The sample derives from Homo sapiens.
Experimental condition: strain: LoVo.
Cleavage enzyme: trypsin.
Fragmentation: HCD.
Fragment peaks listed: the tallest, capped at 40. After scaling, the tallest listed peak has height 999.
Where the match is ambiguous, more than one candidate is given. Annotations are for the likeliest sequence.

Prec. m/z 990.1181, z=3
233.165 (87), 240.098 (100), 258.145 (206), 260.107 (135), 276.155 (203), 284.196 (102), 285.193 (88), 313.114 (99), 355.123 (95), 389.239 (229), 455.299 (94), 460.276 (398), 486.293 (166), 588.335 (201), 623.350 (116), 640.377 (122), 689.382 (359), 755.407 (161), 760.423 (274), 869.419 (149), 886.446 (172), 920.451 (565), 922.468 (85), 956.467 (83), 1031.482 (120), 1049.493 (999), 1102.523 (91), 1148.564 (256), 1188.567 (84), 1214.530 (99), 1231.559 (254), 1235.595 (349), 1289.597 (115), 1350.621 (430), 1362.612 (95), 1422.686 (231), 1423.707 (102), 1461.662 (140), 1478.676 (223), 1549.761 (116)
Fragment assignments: 1049.49 -> y9, 920.45 -> y8, 1350.62 -> y12, 460.28 -> y4, 689.38 -> y6, 1235.60 -> y11, 760.42 -> y7, 1148.56 -> y10, 1231.56 -> b11, 389.24 -> y3, 1478.68 -> y13, 258.15 -> y2-H2O, 276.16 -> y2, 588.34 -> y5, 886.45 -> b8, 755.41 -> b7, 869.42 -> b8-NH3, 1461.66 -> y13-NH3, 260.11 -> MQ internal, 640.38 -> b6, 1031.48 -> y9-H2O, 623.35 -> b6-NH3, 1214.53 -> b11-NH3, 1362.61 -> b12, 455.30 -> b4, 1102.52 -> b10
Leading candidate: (+43.01)-AVIKNADMSEEMQQDSVEC(+57.02)ATQALEK (0.98)
PTMs: carbamylation on the N-terminus and carbamidomethylation on C19 | Formula: C119H198N34O48S3 | Mass error: +2.2 ppm | Cleavages seen: 19 of 25 | Protein: Dynein light chain 1, cytoplasmic (DYNLL1, P63167) | Protein's organism: Homo sapiens | Measured neutral mass: 2967.332 Da